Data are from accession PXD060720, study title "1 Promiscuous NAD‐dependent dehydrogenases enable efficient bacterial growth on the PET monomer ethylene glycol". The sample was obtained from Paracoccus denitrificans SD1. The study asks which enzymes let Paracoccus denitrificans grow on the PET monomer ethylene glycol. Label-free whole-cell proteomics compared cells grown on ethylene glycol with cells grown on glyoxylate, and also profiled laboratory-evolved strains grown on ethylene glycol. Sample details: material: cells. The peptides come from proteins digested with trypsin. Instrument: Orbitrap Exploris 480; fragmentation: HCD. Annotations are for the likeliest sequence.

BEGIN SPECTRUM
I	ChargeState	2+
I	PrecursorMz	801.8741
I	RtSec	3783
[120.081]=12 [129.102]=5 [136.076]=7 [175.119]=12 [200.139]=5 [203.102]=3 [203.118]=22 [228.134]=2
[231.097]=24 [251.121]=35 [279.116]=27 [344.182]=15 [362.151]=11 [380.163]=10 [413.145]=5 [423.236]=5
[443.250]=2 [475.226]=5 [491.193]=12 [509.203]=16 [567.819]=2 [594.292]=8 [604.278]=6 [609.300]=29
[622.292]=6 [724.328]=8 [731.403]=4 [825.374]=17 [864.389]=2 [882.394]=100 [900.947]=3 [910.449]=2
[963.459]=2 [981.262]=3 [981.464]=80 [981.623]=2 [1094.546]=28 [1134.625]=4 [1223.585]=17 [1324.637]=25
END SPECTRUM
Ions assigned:
175.119 y1 +R
423.236 y3 +FT
609.300 y5 +GE
724.328 y6 +D
825.374 y7 +T
882.394 y8 +G
981.464 y9 +V
1094.546 y10 +I
1223.585 y11 +E
1324.637 y12 +T
279.116 b2 +FM
380.163 b3 +T
509.203 b4 +E
622.292 b5 +I
864.389 y8-H2O
963.459 y9-H2O
362.151 b3-H2O
491.193 b4-H2O
604.278 b5-H2O
251.121 a2
594.292 a5
203.102 int. TE-CO
231.097 int. TE
344.182 int. TEI
443.250 int. TEIV
120.081 imm(F)
Candidate: FMTEIVGTDGEFTR
Estimated confidence: firm, 99%
Chemical formula: C70H107N17O24S
Theoretical neutral mass: 1601.7396 Da
Precursor error: -3.7 ppm
Protein match: Antifreeze protein, type I (Pden_2948, A1B688)
Species: Paracoccus denitrificans
Precursor neutral mass: 1601.734 Da
Residues whose order the peaks leave open: F1-M2, G10-E11, F12-T13